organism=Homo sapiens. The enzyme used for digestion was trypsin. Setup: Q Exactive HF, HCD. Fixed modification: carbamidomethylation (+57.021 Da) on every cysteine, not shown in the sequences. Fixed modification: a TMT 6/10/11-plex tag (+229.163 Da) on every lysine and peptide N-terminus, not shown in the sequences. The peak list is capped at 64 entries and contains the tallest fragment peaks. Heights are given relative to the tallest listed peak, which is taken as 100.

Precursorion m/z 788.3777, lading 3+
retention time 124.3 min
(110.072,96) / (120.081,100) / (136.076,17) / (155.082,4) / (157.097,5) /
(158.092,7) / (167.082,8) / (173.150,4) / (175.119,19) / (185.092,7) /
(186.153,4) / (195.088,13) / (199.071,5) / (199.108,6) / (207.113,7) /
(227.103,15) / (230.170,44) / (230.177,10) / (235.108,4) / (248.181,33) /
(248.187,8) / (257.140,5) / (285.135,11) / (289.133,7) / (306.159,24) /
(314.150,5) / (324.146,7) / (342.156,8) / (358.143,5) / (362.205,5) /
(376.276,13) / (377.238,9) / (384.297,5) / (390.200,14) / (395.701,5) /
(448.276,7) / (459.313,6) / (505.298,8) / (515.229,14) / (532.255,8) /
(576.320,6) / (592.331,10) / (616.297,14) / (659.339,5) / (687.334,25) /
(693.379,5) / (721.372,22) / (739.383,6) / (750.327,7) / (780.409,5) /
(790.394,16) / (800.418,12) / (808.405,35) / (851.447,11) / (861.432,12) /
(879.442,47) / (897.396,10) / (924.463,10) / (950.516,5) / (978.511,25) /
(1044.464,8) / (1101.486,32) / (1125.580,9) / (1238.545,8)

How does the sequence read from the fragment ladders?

Since the precursor at m/z 788.3777 has charge 3+, its neutral mass is 2362.111 Da.

Beginning at water plus a proton (19.018), read the y ions from the C-terminus:
y1 175.119: +156.101 = R
y2 306.159: +131.040 = M
y4 532.255: +226.096 = a gap that fits E + P (order open)
y6 750.327: +218.072 = a gap that fits A + M(+15.99), or M + S (order open)
y7 897.396: +147.069 = F
y8 1044.464: +147.068 = F
y9 1101.486: +57.022 = G
y10 1238.545: +137.059 = H
Taking the last y ion from MH+ leaves 1124.57 = an open gap

b ions in order from the N-terminus, measured from a proton (1.007):
b1 377.238: +376.231 = F with the terminal +229.16
b2 448.276: +71.038 = A
b3 505.298: +57.022 = G
b4 592.331: +87.033 = S
b5 721.372: +129.041 = E
b6 808.405: +87.033 = S
b7 879.442: +71.037 = A
b8 978.511: +99.069 = V
b9 1125.580: +147.069 = F

These singly charged ions give only part of the sequence: FAGSESAVFHGFF<gap 218.072><gap 226.096>MR.

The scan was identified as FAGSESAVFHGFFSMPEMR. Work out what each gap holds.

- SM: calculated 218.073, observed 218.072
- PE: calculated 226.095, observed 226.096
The peptide's calculated mass is 2362.108 Da.

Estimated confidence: high
Matched peaks: imm(F) 120.081, imm(H) 110.072, b7 879.442, intact tag 230.170, b6 808.405, y9 1101.486, b8 978.511, y2 306.159, b5 721.372, y1 175.119, b6-H2O 790.394, PE internal 227.103, y4-NH3 515.229, HG internal 195.088, b7-H2O 861.432, a7 851.447, FH internal 285.135, y7 897.396, b4 592.331, b9 1125.580, b1 377.238, y8 1044.464, y4 532.255, FHG internal 342.156, b3 505.298, y10 1238.545, y6 750.327, FS-CO internal 207.113, y1-NH3 158.092, b2 448.276, y2-NH3 289.133, PE-CO internal 199.108, FH-CO internal 257.140, a8 950.516, MPE internal 358.143, a5 693.379, a6 780.409, FS internal 235.108